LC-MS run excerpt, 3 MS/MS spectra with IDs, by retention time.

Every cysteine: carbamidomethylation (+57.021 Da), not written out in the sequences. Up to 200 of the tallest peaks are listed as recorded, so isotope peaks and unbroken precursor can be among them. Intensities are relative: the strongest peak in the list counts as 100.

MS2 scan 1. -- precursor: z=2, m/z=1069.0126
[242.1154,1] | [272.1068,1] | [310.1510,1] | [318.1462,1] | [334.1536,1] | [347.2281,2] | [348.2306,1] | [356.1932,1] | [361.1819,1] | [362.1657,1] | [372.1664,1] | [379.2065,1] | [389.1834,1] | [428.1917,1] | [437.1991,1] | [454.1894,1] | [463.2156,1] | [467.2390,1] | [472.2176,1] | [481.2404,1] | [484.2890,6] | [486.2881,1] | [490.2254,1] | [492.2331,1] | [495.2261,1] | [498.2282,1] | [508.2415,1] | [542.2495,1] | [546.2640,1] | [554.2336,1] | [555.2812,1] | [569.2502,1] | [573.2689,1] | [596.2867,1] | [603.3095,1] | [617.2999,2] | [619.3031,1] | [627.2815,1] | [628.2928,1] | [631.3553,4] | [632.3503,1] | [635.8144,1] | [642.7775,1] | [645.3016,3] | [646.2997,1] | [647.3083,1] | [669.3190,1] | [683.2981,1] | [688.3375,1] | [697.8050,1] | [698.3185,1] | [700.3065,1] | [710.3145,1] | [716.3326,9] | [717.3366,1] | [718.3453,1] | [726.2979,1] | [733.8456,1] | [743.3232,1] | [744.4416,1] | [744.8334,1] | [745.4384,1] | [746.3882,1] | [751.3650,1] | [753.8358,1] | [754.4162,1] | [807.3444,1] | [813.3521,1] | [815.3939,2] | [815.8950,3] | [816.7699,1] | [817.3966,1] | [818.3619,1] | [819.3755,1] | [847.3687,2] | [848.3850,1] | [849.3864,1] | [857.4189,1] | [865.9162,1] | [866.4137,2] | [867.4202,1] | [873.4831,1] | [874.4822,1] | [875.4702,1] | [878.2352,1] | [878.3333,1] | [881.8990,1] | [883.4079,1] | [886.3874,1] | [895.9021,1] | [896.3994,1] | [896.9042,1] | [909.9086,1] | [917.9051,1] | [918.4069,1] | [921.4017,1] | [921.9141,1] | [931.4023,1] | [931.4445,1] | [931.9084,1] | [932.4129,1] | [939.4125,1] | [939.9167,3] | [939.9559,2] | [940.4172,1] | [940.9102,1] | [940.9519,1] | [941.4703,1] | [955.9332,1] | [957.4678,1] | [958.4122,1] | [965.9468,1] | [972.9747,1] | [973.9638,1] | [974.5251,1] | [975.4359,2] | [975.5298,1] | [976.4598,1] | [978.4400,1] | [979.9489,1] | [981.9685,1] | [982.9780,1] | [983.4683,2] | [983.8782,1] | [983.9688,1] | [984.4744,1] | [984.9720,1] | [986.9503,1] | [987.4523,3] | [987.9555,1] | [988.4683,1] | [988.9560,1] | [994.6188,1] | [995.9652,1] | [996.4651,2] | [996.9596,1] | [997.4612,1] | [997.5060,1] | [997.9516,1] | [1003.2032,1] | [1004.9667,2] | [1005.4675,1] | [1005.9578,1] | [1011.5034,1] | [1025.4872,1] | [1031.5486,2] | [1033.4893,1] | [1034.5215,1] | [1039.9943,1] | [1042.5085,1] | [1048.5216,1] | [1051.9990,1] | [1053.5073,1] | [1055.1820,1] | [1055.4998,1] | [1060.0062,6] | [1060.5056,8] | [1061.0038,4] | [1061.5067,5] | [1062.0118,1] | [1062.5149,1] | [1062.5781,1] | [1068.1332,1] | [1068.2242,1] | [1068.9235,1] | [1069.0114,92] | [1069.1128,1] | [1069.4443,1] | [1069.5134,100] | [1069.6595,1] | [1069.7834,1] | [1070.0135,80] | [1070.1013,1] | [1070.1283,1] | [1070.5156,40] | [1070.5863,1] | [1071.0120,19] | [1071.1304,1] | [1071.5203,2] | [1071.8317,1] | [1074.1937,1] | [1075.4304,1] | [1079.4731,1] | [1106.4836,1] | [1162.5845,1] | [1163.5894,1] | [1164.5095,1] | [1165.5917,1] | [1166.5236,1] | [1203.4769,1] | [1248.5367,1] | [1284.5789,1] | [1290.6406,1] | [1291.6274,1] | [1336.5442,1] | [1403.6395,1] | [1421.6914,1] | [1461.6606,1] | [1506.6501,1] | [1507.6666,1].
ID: ATSFTHAMQMGTEIFHSLK - firm
Ion assignments: 242.12: b3-H2O, 310.15: int THA, 347.23: y3, 348.23: y3+i, 372.17: int FHS, 389.18: b4-H2O, 437.20: int TSFT, 484.29: y4, 490.23: b5-H2O, 508.24: b5, 617.30: a6, 627.28: b6-H2O, 631.36: y5, 645.30: b6, 646.30: b6+i, 647.31: b6+2i, 688.34: a7, 698.32: b7-H2O, 716.33: b7, 717.34: b7+i, 718.35: b7+2i, 744.44: y6, 744.83: b14-H2O²⁺, 745.44: y6+i, 753.84: b14²⁺, 815.39: y14²⁺, 815.90: y14²⁺+i, 818.36: b15-H2O²⁺, 819.38: a8, 847.37: b8, 857.42: y15-NH3²⁺, 865.92: y15²⁺, 866.41: y15²⁺+i, 873.48: y7, 874.48: y7+i, 895.90: b16²⁺, 896.40: b16²⁺+i, 896.90: b16²⁺+2i, 939.41: b17²⁺, 939.92: b17²⁺+i, 940.42: b17²⁺+2i, 958.41: b9-NH3, 973.96: y17-H2O²⁺, 974.53: y8, 975.44: b9, 975.53: y8+i, 986.95: b18-H2O²⁺, 987.45: b18-NH3²⁺, 987.96: b18-NH3²⁺+i, 995.97: b18²⁺, 996.47: b18²⁺+i, 996.96: b18²⁺+2i, 997.46: b18²⁺+3i, 1031.55: y9, 1033.49: y18²⁺, 1060.01: parent-H2O²⁺, 1060.51: parent-H2O²⁺+i, 1061.00: parent-H2O²⁺+2i, 1061.51: parent-H2O²⁺+3i, 1069.01: parent²⁺, 1069.51: parent²⁺+i, 1070.01: parent²⁺+2i, 1070.52: parent²⁺+3i, 1106.48: b10, 1162.58: y10, 1163.59: y10+i, 1290.64: y11, 1421.69: y12, 1506.65: b14

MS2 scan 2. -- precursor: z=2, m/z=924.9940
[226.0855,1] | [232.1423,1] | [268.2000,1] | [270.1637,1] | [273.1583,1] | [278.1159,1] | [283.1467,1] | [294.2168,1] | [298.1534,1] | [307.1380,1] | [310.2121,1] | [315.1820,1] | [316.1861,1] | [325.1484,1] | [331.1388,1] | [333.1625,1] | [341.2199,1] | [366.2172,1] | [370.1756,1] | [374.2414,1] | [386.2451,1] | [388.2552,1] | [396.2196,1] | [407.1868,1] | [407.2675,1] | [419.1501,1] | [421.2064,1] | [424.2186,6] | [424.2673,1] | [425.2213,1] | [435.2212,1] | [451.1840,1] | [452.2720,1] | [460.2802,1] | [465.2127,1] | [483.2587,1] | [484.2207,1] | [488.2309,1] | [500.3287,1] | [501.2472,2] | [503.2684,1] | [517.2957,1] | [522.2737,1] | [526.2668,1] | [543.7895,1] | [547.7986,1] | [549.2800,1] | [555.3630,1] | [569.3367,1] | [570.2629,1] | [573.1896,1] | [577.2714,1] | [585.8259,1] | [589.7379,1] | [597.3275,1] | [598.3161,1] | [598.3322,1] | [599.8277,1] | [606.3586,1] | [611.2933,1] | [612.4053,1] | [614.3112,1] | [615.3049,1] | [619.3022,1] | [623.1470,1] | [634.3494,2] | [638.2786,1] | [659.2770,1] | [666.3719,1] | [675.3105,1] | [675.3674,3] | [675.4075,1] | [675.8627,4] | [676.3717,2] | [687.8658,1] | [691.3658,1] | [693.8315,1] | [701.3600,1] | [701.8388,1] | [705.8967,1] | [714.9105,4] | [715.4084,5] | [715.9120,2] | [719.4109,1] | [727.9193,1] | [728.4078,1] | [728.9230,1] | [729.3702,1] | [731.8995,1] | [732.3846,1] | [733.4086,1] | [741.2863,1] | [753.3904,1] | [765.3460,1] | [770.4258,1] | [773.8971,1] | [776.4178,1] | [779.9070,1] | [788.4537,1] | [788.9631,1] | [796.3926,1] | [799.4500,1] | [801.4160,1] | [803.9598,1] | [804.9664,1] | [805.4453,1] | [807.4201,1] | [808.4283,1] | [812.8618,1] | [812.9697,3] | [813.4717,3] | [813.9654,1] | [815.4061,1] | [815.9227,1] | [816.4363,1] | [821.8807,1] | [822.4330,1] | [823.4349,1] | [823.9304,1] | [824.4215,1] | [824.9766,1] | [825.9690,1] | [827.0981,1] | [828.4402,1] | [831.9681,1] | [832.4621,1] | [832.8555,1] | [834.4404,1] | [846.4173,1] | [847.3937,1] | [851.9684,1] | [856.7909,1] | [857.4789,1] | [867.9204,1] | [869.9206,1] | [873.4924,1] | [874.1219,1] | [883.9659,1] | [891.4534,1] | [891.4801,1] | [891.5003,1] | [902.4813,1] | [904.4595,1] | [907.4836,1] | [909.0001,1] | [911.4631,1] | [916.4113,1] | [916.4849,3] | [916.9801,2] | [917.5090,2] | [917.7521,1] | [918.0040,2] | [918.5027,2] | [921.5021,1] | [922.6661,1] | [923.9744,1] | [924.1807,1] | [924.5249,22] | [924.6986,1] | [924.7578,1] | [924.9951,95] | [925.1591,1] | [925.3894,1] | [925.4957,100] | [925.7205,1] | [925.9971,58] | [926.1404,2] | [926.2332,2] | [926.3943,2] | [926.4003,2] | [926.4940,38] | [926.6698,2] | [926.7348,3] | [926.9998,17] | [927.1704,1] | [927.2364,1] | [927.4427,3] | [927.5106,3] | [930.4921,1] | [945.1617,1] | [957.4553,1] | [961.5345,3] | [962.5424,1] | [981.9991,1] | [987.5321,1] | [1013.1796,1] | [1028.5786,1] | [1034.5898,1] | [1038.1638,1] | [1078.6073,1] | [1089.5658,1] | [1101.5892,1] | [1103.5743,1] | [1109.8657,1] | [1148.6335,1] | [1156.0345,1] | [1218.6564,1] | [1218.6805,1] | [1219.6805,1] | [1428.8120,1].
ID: WKGESLNIVSAFEALGK - good
Ion assignments: 298.15: b2-NH3, 315.18: b2, 316.19: b2+i, 388.26: y4, 484.22: b4-NH3, 501.25: b4, 517.30: y5, 549.28: b10-NH3²⁺, 570.26: b5-H2O, 666.37: y13-NH3²⁺, 701.36: b6, 815.41: b7, 822.43: y8, 823.43: y8+i, 831.97: y16²⁺, 911.46: b8-NH3, 916.48: parent-NH3²⁺, 916.98: parent-NH3²⁺+i, 921.50: y9, 925.00: parent²⁺, 925.50: parent²⁺+i, 926.00: parent²⁺+2i, 1034.59: y10, 1148.63: y11

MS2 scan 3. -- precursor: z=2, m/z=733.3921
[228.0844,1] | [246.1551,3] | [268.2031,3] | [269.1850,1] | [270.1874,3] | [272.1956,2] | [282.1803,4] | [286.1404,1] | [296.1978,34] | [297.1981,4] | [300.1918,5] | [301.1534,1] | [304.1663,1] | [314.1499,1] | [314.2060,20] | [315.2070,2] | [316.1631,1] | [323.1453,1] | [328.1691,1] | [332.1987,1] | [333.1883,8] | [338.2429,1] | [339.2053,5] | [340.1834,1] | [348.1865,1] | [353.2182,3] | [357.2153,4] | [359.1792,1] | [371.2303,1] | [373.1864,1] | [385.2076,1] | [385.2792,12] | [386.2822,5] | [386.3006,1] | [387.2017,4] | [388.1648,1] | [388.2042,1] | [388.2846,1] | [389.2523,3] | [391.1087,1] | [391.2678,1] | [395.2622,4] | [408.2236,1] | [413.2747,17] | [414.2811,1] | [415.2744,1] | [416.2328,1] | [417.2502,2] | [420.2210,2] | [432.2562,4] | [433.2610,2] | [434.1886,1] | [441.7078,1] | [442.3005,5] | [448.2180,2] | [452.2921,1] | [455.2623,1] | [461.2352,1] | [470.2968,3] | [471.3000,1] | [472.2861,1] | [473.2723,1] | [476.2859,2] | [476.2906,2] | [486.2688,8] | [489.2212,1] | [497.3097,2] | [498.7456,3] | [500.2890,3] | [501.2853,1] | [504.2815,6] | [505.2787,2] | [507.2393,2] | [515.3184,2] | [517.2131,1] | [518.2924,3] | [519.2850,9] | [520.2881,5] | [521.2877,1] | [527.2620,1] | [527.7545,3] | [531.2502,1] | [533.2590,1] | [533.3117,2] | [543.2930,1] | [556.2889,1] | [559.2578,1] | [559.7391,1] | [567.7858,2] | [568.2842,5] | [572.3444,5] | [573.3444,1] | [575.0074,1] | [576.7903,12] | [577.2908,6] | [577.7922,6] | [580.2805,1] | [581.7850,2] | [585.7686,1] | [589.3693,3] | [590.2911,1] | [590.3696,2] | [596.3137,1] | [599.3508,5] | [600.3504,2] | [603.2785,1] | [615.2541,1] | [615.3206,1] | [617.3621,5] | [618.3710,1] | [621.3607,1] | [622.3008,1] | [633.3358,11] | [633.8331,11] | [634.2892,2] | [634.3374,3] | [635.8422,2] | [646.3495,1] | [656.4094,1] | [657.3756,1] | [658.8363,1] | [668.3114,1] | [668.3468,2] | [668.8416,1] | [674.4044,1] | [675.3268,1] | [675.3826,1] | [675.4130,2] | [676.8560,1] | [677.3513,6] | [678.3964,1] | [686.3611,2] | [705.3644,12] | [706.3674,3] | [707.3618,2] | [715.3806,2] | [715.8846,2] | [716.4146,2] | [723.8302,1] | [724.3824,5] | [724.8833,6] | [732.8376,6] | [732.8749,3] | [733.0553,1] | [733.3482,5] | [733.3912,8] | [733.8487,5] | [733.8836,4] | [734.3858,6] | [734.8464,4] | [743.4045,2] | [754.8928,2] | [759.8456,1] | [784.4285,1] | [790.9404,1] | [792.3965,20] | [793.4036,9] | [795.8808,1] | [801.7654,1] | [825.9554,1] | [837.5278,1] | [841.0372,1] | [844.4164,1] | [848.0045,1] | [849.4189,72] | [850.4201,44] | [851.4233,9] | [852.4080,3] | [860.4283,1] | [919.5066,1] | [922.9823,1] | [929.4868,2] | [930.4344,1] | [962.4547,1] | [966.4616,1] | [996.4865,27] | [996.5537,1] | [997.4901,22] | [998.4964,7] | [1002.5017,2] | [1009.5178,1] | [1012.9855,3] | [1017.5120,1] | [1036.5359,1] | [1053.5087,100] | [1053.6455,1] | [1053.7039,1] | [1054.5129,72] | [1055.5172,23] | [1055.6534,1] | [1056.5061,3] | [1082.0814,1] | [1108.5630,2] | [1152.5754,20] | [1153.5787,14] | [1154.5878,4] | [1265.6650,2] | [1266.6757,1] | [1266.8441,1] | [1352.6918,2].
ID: ISLVGFGSWSVSAR - firm
Ion assignments: 246.16: y2, 282.18: int SLV-H2O, 296.20: b3-H2O, 297.20: b3-H2O+i, 300.19: int SLV, 304.17: int VGF, 314.21: b3, 315.21: b3+i, 316.16: y3-NH3, 333.19: y3, 373.19: int WSV, 385.28: a4, 386.28: a4+i, 395.26: b4-H2O, 413.27: b4, 414.28: b4+i, 417.25: int LVGF, 432.26: y4, 433.26: y4+i, 442.30: a5, 470.30: b5, 471.30: b5+i, 498.75: y9²⁺, 519.29: y5, 520.29: y5+i, 521.29: y5+2i, 527.26: y10²⁺, 567.79: y11-H2O²⁺, 568.28: y11-NH3²⁺, 576.79: y11²⁺, 577.29: y11²⁺+i, 577.79: y11²⁺+2i, 589.37: a6, 590.37: a6+i, 599.35: b6-H2O, 600.35: b6-H2O+i, 617.36: b6, 618.37: b6+i, 633.34: y12²⁺, 633.83: y12²⁺+i, 634.34: y12²⁺+2i, 676.86: y13²⁺, 705.36: y6, 706.37: y6+i, 724.38: parent-H2O²⁺, 724.88: parent-NH3²⁺, 733.39: parent²⁺, 743.40: b8-H2O, 792.40: y7, 793.40: y7+i, 849.42: y8, 850.42: y8+i, 851.42: y8+2i, 929.49: b9-H2O, 996.49: y9, 997.49: y9+i, 998.50: y9+2i, 1053.51: y10, 1054.51: y10+i, 1055.52: y10+2i, 1152.58: y11, 1153.58: y11+i, 1154.59: y11+2i, 1265.67: y12, 1266.68: y12+i, 1352.69: y13

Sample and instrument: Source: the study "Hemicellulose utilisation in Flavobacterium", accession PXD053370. The sample was sourced from Flavobacterium sp. F52. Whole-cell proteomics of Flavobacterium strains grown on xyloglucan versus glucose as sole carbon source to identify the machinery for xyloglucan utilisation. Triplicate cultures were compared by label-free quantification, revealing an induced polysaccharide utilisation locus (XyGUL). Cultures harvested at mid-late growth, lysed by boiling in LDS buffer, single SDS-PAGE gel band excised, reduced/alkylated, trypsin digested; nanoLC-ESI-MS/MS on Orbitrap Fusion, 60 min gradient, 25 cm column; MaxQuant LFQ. Sample details: strain: DSM2064 (UW101); material: whole cells; medium: minimal A medium with xyloglucan. Proteolytic enzyme: trypsin. MS instrument: Orbitrap Fusion.